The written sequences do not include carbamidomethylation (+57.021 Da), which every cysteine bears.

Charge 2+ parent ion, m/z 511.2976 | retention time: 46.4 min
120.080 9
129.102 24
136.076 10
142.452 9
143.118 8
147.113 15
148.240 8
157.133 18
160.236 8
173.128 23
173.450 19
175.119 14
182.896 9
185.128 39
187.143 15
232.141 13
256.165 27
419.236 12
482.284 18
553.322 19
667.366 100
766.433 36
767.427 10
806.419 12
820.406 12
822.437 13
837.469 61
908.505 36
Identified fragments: 175.119 is y(1) | 232.141 is y(2) | 482.284 is y(4) | 553.322 is y(5) | 667.366 is y(6) | 766.433 is y(7) | 837.469 is y(8) | 419.236 is y(8) 2+ | 908.505 is y(9) | 185.128 is b(2) | 256.165 is b(3) | 157.133 is a(2)
Peptide: IAAVNALHGR
Reliability: almost certain
PTMs: none
Formula: C44H76N16O12
Backbone bonds with an ion: 8 of 9
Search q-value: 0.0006
Organism: Homo sapiens
Precursor neutral mass: 1020.581 Da
Order not fixed by the main ion series: L7-H8

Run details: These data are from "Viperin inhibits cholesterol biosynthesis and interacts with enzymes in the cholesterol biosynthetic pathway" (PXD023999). Origin (species): Homo sapiens. Recorded for this sample: strain: HEK293T; material: cells; genotype: 3x-FLAG empty vector; treatment: anti-FLAG pull-down; extract: anti-FLAG immunoprecipitation. Protein cleavage by trypsin. Which instrument and fragmentation? Orbitrap Fusion and HCD.